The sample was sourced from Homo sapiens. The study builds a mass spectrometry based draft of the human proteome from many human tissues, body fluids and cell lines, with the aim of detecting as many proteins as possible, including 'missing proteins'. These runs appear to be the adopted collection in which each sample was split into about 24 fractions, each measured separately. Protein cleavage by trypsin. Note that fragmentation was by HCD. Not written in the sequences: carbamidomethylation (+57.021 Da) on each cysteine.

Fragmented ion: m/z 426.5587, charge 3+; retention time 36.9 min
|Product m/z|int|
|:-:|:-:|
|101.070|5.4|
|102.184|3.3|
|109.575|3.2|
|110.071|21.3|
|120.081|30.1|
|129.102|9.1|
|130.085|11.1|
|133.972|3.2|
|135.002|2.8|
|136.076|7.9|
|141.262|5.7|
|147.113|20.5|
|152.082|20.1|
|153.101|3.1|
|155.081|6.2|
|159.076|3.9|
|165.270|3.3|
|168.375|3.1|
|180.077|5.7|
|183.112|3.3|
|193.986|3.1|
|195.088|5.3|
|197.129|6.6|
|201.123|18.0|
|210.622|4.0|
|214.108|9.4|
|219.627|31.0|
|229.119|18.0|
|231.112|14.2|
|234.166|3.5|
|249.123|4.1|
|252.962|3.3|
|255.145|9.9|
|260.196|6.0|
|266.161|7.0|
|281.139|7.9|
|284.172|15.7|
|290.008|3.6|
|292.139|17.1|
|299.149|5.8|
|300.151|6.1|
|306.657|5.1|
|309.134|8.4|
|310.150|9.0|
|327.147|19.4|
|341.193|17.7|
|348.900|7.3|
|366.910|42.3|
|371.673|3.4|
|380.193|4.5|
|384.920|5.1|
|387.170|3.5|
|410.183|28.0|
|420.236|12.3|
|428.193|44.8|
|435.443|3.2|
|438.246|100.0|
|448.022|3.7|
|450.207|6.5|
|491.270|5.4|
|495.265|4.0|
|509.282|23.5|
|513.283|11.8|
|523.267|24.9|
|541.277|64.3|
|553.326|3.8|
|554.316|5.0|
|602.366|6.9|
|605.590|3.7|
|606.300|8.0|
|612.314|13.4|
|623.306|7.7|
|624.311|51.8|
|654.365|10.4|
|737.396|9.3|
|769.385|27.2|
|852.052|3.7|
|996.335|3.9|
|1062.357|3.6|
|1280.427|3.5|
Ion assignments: {"147.113": "y1 +K", "284.172": "y2 +H", "341.193": "y3 +G", "438.246": "y4 +P", "219.627": "y4^2", "509.282": "y5 +A", "255.145": "y5^2", "624.311": "y6 +D", "737.396": "y7 +L", "180.077": "b1 +[Acetyl]-H", "327.147": "b2 +F", "428.193": "b3 +T", "541.277": "b4 +I", "654.365": "b5 +L", "769.385": "b6 +D", "129.102": "y1-H2O", "130.085": "y1-NH3", "266.161": "y2-H2O", "420.236": "y4-H2O", "606.300": "y6-H2O", "309.134": "b2-H2O", "410.183": "b3-H2O", "523.267": "b4-H2O", "152.082": "a1", "299.149": "a2", "513.283": "a4", "155.081": "internal-PG", "195.088": "internal-GH", "201.123": "internal-LD-CO", "229.119": "internal-LD", "231.112": "internal-FT-H2O", "249.123": "internal-FT", "292.139": "internal-PGH", "110.071": "imm. H", "120.081": "imm. F"}
Top candidate: [Acetyl]-HFTILDAPGHK
Probability: 0.99
Modified residues: acetylation on the N-terminus
Calculated mass: 1276.6564 Da
Intensity explained: 74%
Observed mass: 1276.654 Da